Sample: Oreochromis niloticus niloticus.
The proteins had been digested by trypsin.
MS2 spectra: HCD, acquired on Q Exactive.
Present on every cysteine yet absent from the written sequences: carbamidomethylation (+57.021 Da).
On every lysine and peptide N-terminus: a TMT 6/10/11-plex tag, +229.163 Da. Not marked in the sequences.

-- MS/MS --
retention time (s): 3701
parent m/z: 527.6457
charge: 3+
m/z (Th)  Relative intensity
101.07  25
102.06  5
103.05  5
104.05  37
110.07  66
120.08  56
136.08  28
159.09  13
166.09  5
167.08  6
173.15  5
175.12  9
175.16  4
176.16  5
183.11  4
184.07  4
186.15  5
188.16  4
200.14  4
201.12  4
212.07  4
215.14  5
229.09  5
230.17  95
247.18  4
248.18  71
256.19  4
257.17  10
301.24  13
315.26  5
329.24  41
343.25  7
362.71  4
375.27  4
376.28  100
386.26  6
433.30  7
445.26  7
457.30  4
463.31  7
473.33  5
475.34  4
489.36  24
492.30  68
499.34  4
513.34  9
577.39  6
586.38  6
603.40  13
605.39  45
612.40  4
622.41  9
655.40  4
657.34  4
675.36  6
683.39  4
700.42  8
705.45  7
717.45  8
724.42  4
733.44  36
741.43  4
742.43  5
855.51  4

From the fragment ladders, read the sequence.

The precursor ion at m/z 527.6457 carries charge 3+, so its neutral mass is 1579.915 Da.

y series (read from the C-terminus; start 19.018, water plus a proton):
y1 376.28: +357.26 = K(+229.16)
y2 489.36: +113.08 = L/I
y3 603.40: +114.04 = N
y4 717.45: +114.05 = N
Subtract the last y ion from the whole peptide (MH+): 863.47 = a gap of unknown composition

In the b series, reading runs from the N-terminus and begins at a proton (1.007):
b1 329.24: +328.23 = V with the terminal +229.16
b2 492.30: +163.06 = Y
b3 605.39: +113.09 = L/I
b4 733.44: +128.05 = Q

Between the cleavages of b 733.44 and y 717.45, by the precursor mass: 131.04 = M

The matching peptide is VYLQMNNLK; 1579.916 Da is its calculated mass. The steps do not tell L from I, so the letters chosen there are not shown by the ladders.

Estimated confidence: secure
Assignments: 101.07 is imm Q, 104.05 is imm M, 136.08 is imm Y, 229.09 is internal-NN, 230.17 is intact tag, 301.24 is a(1), 329.24 is b(1), 376.28 is y(1), 489.36 is y(2), 492.30 is b(2), 577.39 is a(3), 586.38 is y(3)-NH3, 603.40 is y(3), 605.39 is b(3), 700.42 is y(4)-NH3, 705.45 is a(4), 717.45 is y(4), 733.44 is b(4)